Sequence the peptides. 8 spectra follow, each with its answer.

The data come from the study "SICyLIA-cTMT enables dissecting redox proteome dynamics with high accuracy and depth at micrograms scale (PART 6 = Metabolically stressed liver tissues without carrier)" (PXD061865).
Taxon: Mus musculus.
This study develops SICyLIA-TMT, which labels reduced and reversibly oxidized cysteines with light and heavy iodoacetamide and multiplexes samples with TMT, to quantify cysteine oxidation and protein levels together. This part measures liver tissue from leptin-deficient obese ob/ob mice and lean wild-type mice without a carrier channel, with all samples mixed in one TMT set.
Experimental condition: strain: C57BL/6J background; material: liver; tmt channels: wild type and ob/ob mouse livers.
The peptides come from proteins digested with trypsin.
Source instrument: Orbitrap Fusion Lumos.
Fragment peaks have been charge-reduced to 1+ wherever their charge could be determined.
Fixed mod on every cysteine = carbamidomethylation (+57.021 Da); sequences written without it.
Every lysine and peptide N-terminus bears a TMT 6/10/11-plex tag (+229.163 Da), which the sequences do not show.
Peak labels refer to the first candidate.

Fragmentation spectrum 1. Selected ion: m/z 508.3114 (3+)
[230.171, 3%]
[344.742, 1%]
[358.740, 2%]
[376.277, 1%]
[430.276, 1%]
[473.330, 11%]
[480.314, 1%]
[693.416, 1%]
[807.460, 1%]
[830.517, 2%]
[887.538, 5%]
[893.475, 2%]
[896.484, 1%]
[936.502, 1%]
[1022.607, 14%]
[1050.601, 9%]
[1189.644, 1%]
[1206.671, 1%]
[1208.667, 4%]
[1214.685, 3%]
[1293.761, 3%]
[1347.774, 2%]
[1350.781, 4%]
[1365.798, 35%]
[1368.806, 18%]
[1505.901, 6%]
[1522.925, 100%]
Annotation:
376.277 → y(1) +K
473.330 → y(2) +P
693.416 → y(4) +GY
807.460 → y(5) +N
936.502 → y(6) +E
358.740 → b(2)^2+ +KE
830.517 → b(3) +N
887.538 → b(4) +G
1050.601 → b(5) +Y
1022.607 → a(5)
1522.925 → p
230.171 → cleaved tag
Rank 1: KENGYPK
Estimated confidence: 0.90
Monoisotopic mass: 1521.9124 Da
Explained intensity: 64%
Precursor neutral mass: 1521.912 Da

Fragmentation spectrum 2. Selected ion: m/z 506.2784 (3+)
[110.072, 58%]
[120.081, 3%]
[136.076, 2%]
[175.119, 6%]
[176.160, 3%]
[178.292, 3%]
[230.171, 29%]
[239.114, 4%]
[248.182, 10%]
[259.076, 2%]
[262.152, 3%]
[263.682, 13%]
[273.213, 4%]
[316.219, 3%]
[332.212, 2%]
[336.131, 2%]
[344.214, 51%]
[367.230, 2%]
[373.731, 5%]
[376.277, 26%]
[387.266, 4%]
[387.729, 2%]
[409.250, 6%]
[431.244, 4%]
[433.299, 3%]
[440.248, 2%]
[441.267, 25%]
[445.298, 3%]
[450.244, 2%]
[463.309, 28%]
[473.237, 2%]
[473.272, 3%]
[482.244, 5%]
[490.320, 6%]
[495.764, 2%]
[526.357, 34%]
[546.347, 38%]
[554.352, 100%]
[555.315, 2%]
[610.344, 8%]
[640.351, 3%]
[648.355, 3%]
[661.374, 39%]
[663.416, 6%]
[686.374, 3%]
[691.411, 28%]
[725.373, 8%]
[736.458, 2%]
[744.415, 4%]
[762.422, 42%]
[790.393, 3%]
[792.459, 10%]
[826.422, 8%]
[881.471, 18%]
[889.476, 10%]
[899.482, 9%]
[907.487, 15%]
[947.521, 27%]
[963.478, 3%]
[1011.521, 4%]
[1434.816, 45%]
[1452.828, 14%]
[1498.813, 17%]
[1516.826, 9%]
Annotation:
376.277 → y(1) +K
463.309 → y(2) +S
610.344 → y(3) +M(ox)
725.373 → y(4) +D
826.422 → y(5) +T
963.478 → y(6) +H
482.244 → y(6)^2+
344.214 → b(1) +N
441.267 → b(2) +P
554.352 → b(3) +I
691.411 → b(4) +H
792.459 → b(5) +T
907.487 → b(6) +D
445.298 → y(2)-H2O
546.347 → y(3)-CH4SO
661.374 → y(4)-CH4SO
762.422 → y(5)-CH4SO
899.482 → y(6)-CH4SO
450.244 → y(6)-CH4SO^2+
473.237 → y(6)-H2O^2+
387.729 → b(5)-H2O^2+
889.476 → b(6)-H2O
316.219 → a(1)
526.357 → a(3)
663.416 → a(4)
1516.826 → p
239.114 → HT internal
110.072 → H immonium
230.171 → cleaved tag
Rank 1: NPIHTDM(ox)SK
Estimated confidence: 0.99
Monoisotopic mass: 1515.8121 Da
Explained intensity: 72%
Protein's organism: Mus musculus
Precursor neutral mass: 1515.813 Da

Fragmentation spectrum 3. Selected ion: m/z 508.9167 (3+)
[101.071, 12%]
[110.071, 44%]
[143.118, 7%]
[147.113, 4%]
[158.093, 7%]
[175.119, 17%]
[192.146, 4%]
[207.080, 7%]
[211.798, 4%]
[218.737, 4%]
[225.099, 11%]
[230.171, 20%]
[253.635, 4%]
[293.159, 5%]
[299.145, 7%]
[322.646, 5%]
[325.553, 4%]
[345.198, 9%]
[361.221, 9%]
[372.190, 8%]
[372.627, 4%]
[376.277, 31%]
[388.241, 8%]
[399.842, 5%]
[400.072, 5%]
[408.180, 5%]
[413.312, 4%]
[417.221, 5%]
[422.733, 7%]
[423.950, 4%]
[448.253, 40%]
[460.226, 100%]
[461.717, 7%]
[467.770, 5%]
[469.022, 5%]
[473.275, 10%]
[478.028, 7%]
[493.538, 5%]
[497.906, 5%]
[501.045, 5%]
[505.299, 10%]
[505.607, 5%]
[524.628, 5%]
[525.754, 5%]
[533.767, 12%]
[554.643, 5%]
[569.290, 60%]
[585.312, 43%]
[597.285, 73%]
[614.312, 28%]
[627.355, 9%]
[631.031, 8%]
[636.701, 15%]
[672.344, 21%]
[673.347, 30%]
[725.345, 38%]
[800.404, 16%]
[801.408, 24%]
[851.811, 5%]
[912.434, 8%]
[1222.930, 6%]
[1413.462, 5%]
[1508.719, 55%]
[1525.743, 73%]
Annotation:
175.119 → y(1) +R
361.221 → y(3) +VS
448.253 → y(4) +S
585.312 → y(5) +H
293.159 → y(5)^2+
672.344 → y(6) +S
800.404 → y(7) +Q
345.198 → b(1) +D
460.226 → b(2) +D
597.285 → b(3) +H
299.145 → b(3)^2+
725.345 → b(4) +Q
158.093 → y(1)-NH3
461.717 → b(6)-H2O^2+
569.290 → a(3)
225.099 → SH internal
101.071 → Q immonium
110.071 → H immonium
230.171 → cleaved tag
Rank 1: DDHQQSHSVSR
Estimated confidence: 0.99
Monoisotopic mass: 1523.7280 Da
Explained intensity: 53%
Protein's organism: Mus musculus
Precursor neutral mass: 1523.728 Da

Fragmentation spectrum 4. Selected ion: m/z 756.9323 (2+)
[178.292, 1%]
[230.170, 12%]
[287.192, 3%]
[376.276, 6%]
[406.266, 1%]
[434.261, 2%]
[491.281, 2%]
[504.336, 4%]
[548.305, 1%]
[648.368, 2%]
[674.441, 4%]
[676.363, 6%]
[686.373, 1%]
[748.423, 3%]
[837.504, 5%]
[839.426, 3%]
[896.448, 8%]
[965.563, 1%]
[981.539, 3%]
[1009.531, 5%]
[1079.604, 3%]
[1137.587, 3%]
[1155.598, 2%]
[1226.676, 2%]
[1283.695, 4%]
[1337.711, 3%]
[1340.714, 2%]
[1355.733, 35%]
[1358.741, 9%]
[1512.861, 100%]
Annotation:
376.276 → y(1) +K
504.336 → y(2) +Q
674.441 → y(4) +GI
837.504 → y(5) +Y
965.563 → y(6) +Q
1079.604 → y(8) +GG
1226.676 → y(9) +F
287.192 → b(1) +G
434.261 → b(2) +F
491.281 → b(3) +G
548.305 → b(4) +G
676.363 → b(5) +Q
839.426 → b(6) +Y
896.448 → b(7) +G
1009.531 → b(8) +I
1137.587 → b(9) +Q
406.266 → a(2)
648.368 → a(5)
981.539 → a(8)
748.423 → p-NH3^2+
1512.861 → p
230.170 → cleaved tag
Rank 1: GFGGQYGIQK
Estimated confidence: 0.99
Monoisotopic mass: 1511.8502 Da
Explained intensity: 76%
Protein's organism: Mus musculus
Precursor neutral mass: 1511.850 Da

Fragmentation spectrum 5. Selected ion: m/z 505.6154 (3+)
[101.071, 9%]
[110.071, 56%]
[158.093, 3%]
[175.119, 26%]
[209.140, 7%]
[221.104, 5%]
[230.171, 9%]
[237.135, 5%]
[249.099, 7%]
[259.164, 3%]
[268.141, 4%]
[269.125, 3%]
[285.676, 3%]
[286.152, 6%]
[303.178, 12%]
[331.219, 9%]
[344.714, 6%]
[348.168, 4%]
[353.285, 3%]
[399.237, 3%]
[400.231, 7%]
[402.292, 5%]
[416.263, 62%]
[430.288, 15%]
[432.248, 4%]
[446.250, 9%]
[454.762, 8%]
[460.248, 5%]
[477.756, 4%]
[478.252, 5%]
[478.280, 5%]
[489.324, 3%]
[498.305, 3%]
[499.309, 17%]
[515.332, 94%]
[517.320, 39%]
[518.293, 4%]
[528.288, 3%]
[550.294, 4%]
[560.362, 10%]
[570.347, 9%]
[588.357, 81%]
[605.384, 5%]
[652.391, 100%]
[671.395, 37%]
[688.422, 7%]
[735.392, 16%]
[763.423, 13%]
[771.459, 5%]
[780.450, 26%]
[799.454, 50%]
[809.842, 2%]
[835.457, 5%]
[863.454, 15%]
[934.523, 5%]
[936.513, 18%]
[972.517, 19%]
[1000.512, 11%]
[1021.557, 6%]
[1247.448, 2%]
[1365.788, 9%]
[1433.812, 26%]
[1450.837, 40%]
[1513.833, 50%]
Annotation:
175.119 → y(1) +R
303.178 → y(2) +Q
416.263 → y(3) +L
515.332 → y(4) +V
652.391 → y(5) +H
780.450 → y(6) +Q
331.219 → b(1) +T
430.288 → b(2) +V
517.320 → b(3) +S
588.357 → b(4) +A
735.392 → b(5) +M(ox)
863.454 → b(6) +Q
1000.512 → b(7) +H
550.294 → b(8)^2+ +V
158.093 → y(1)-NH3
286.152 → y(2)-NH3
399.237 → y(3)-NH3
498.305 → y(4)-NH3
763.423 → y(6)-NH3
934.523 → y(8)-CH4SO
1021.557 → y(9)-CH4SO
499.309 → b(3)-H2O
570.347 → b(4)-H2O
671.395 → b(5)-CH4SO
799.454 → b(6)-CH4SO
936.513 → b(7)-CH4SO
402.292 → a(2)
489.324 → a(3)
560.362 → a(4)
835.457 → a(6)
972.517 → a(7)
209.140 → HV-CO internal
237.135 → HV internal
478.280 → QHVL internal
101.071 → Q immonium
110.071 → H immonium
230.171 → cleaved tag
Rank 1: TVSAM(ox)QHVLQR
Estimated confidence: 0.99
Monoisotopic mass: 1513.8238 Da
Explained intensity: 78%
Protein's organism: Mus musculus
Precursor neutral mass: 1513.824 Da

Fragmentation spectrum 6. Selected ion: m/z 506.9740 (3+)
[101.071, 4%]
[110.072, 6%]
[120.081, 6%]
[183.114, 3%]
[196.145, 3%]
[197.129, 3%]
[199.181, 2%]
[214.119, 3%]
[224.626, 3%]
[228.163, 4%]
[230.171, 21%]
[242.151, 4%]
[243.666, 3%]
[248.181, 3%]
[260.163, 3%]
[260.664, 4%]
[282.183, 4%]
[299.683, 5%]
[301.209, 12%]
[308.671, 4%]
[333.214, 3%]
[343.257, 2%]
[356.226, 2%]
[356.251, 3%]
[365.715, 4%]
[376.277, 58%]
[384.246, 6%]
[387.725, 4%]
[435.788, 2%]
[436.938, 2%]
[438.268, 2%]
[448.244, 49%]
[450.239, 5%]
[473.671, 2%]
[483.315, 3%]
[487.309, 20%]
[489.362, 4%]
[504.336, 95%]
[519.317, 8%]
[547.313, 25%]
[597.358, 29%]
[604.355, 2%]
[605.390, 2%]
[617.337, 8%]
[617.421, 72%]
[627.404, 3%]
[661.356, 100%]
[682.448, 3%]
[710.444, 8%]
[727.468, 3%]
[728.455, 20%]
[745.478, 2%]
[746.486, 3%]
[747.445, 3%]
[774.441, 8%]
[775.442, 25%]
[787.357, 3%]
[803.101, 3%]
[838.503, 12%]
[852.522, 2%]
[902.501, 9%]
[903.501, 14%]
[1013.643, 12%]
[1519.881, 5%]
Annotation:
376.277 → y(1) +K
504.336 → y(2) +Q
617.421 → y(3) +I
745.478 → y(4) +Q
301.209 → b(1) +A
448.244 → b(2) +M(ox)
547.313 → b(3) +V
661.356 → b(4) +N
774.441 → b(5) +L
902.501 → b(6) +Q
487.309 → y(2)-NH3
727.468 → y(4)-H2O
728.455 → y(4)-NH3
384.246 → b(2)-CH4SO
483.315 → b(3)-CH4SO
597.358 → b(4)-CH4SO
710.444 → b(5)-CH4SO
838.503 → b(6)-CH4SO
519.317 → a(3)
214.119 → VN internal
242.151 → LQ internal
101.071 → Q immonium
230.171 → cleaved tag
Rank 1: AM(ox)VNLQIQK
Estimated confidence: 0.99
Monoisotopic mass: 1517.9005 Da
Explained intensity: 76%
Protein's organism: Mus musculus
Precursor neutral mass: 1517.900 Da

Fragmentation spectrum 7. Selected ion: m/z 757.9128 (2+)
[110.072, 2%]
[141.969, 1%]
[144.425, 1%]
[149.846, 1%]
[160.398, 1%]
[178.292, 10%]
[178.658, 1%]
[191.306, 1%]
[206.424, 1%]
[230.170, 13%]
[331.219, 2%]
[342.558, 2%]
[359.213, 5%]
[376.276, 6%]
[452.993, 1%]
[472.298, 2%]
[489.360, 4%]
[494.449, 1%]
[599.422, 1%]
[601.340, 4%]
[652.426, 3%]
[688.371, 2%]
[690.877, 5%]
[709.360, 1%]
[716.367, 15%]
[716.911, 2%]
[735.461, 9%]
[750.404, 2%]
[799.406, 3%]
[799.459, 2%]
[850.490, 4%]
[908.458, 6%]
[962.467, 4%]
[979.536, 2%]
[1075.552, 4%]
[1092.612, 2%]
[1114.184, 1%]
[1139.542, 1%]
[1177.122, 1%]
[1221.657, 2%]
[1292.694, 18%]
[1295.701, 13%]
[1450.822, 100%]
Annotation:
376.276 → y(1) +K
489.360 → y(2) +L
652.426 → y(3) +Y
799.459 → y(4) +M(ox)
359.213 → b(1) +E
472.298 → b(2) +L
601.340 → b(3) +E
716.367 → b(4) +D
1139.542 → b(7) +M(ox)YL
735.461 → y(4)-CH4SO
850.490 → y(5)-CH4SO
979.536 → y(6)-CH4SO
1092.612 → y(7)-CH4SO
799.406 → b(5)-CH4SO
962.467 → b(6)-CH4SO
1075.552 → b(7)-CH4SO
331.219 → a(1)
688.371 → a(4)
230.170 → cleaved tag
Rank 1: ELEDM(ox)YLK
Estimated confidence: 0.99
Monoisotopic mass: 1513.8104 Da
Explained intensity: 33%
Protein's organism: Mus musculus
Precursor neutral mass: 1513.811 Da

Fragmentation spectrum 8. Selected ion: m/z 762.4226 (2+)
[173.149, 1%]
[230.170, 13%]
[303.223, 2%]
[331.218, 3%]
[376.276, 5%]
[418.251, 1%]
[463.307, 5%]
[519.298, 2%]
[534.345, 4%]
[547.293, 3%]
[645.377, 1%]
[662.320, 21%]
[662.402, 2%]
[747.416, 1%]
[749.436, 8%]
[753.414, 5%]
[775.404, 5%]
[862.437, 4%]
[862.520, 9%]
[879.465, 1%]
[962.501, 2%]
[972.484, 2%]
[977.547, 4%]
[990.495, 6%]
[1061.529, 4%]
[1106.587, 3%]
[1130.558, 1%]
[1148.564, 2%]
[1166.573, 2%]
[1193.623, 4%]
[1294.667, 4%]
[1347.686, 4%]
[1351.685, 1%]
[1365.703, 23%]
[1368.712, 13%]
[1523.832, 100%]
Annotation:
376.276 → y(1) +K
463.307 → y(2) +S
534.345 → y(3) +A
662.402 → y(4) +Q
749.436 → y(5) +S
862.520 → y(6) +I
977.547 → y(7) +D
1106.587 → y(8) +E
1193.623 → y(9) +S
331.218 → b(1) +T
418.251 → b(2) +S
547.293 → b(3) +E
662.320 → b(4) +D
775.404 → b(5) +I
862.437 → b(6) +S
990.495 → b(7) +Q
1061.529 → b(8) +A
1148.564 → b(9) +S
645.377 → y(4)-NH3
972.484 → b(7)-H2O
1130.558 → b(9)-H2O
303.223 → a(1)
519.298 → a(3)
962.501 → a(7)
753.414 → p-H2O^2+
1523.832 → p
230.170 → cleaved tag
Rank 1: TSEDISQASK
Estimated confidence: 0.99
Monoisotopic mass: 1522.8244 Da
Explained intensity: 81%
Protein's organism: Mus musculus
Precursor neutral mass: 1522.831 Da